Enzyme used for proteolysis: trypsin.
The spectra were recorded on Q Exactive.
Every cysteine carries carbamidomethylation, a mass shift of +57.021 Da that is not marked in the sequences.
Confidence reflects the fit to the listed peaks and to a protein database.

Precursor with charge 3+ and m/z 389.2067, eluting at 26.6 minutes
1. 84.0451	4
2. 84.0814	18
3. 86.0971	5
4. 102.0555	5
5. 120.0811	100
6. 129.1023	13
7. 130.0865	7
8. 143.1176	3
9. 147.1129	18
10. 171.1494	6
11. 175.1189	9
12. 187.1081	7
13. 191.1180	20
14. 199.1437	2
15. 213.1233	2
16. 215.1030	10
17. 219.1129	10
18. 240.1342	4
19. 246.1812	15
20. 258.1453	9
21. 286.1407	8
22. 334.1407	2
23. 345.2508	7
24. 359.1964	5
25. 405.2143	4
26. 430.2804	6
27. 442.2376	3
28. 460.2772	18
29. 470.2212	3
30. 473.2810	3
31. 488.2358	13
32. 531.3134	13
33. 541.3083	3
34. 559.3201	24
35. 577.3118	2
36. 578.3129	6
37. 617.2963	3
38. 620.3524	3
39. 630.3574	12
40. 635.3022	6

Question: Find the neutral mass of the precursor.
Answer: First m/z − 1.00728, then × 3: 1164.598 Da.

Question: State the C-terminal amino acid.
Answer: Lysine (K)

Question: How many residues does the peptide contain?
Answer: Its length is 10 residues.

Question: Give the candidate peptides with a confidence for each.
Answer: KETEFADVVK (99%)

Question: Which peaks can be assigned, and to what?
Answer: 120.0811 [imm(F)], 191.1180 [int. FA-CO], 84.0814 [imm(K-NH3)], 147.1129 [y1+], 460.2772 [y4+], 246.1812 [y2+], 129.1023 [y1-H2O+], 488.2358 [b4+], 531.3134 [y5+], 215.1030 [int. DV], 219.1129 [int. FA], 258.1453 [b2+], 286.1407 [int. ADV], 345.2508 [y3+], 187.1081 [int. DV-CO], 130.0865 [y1-NH3+], 635.3022 [b5+], 171.1494 [int. VV-CO], 102.0555 [imm(E)], 359.1964 [b3+], 240.1342 [b2-H2O+], 84.0451 [imm(E-H2O)], 617.2963 [b5-H2O+], 470.2212 [b4-H2O+], 334.1407 [int. FAD], 199.1437 [int. VV]

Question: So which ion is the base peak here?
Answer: The ion imm(F) gives the peak at m/z 120.0811; it corresponds to the immonium ion of phenylalanine.

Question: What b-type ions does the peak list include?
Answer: b2, b3, b4 and b5.

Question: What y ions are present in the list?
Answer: y1, y2, y3, y4 and y5.